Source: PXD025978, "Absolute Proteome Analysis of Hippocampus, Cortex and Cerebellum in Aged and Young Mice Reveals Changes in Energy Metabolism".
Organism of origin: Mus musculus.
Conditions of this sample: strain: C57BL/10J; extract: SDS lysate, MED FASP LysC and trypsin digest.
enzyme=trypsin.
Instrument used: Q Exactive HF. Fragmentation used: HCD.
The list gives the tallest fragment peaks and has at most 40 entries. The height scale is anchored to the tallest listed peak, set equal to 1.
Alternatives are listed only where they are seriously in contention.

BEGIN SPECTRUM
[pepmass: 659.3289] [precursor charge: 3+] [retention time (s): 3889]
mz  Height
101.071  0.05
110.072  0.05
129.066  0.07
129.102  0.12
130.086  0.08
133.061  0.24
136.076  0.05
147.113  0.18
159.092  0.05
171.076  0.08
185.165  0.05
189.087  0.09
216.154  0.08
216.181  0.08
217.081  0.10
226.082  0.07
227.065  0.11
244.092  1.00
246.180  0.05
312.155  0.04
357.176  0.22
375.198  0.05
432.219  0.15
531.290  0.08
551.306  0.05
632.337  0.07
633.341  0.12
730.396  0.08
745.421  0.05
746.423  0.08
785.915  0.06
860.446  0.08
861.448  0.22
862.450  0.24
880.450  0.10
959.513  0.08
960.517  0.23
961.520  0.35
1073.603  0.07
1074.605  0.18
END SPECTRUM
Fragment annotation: 101.071 (Q immonium), 129.102 (y(1)-H2O), 130.086 (y(1)-NH3), 147.113 (y(1)), 159.092 (W immonium), 189.087 (a(2)), 217.081 (b(2)), 246.180 (y(2)), 730.396 (y(12)²⁺), 785.915 (y(13)-NH3²⁺), 880.450 (y(15)²⁺)
Interpretation: TN[+0.9840]GDQSDQLVWRTEVVK (prob. 85%)
PTMs: deamidation on N2; Chemical formula: C84H134N24O31; Precursor error: +0.1 ppm; Matched intensity: 18%; Bonds covered: 4 of 16; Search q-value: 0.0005; Observed mass: 1974.965 Da